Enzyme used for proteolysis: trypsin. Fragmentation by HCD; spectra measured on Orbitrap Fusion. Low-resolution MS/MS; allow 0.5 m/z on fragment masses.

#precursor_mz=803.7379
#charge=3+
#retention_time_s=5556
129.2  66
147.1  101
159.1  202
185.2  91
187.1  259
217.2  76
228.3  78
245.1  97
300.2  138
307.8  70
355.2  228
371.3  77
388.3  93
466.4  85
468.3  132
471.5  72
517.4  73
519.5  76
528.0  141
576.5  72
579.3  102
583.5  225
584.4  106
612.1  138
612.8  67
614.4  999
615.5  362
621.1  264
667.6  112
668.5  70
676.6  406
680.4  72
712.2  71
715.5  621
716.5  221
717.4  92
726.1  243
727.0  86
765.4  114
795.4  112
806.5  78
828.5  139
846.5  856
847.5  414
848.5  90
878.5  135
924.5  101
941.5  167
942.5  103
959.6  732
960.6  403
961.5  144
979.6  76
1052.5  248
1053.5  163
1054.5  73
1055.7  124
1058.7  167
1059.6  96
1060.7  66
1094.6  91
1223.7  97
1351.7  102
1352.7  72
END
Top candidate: DALNN(deam)VHITDEQVLMTPEQLK - tentative, 40%; else DALN(deam)NVHITDEQVLMTPEQLK - tentative, 40%; else none of these - doubtful, 20%
Positional isomers that this scan does not fully resolve.
Neutral mass: 2408.192 Da
Peak annotations for the first candidate:
129.2	y1-H2O
147.1	y1
159.1	a2
187.1	b2
300.2	b3
307.8	y5^2+
371.3	y3-NH3
388.3	y3
517.4	y4
612.8	b11^2+
614.4	y5
615.5	y5 isotope
667.6	b12-H2O^2+
676.6	b12^2+
715.5	y6
716.5	y6 isotope
726.1	b13^2+
765.4	b7
828.5	y7-H2O
846.5	y7
847.5	y7 isotope
878.5	b8
959.6	y8
960.6	y8 isotope
979.6	b9
1055.7	y18^2+
1058.7	y9
1059.6	y9 isotope
1094.6	b10
1223.7	b11
1351.7	b12
1352.7	b12 isotope